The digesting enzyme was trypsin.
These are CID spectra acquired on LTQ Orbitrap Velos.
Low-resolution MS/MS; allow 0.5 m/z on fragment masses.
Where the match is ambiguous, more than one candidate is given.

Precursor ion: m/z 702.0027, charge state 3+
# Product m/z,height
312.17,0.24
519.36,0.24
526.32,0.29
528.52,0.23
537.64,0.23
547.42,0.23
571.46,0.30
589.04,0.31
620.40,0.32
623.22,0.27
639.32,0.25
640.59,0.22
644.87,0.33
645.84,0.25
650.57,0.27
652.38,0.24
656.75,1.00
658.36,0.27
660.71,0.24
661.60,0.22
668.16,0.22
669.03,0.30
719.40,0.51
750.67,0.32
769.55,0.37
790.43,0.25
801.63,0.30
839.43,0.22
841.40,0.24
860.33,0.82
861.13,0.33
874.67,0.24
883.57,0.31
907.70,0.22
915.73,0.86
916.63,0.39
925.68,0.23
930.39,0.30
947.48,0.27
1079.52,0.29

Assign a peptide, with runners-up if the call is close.
HHNLSLNGGYQDELVDHR [99%]

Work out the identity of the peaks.
915.73 y16++
644.87 y11++
589.04 b5
883.57 y7
930.39 b9
669.03 b12++
526.32 y4
639.32 y5
312.17 y2
547.42 b10++
839.43 b15++

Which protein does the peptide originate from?
Protein CBFA2T2 (Cbfa2t2, O70374), residues 312 to 329.

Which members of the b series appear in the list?
b5, b9, b10, b12 and b15.

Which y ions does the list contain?
y2, y4, y5, y7, y11 and y16.

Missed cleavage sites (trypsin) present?
Zero missed sites.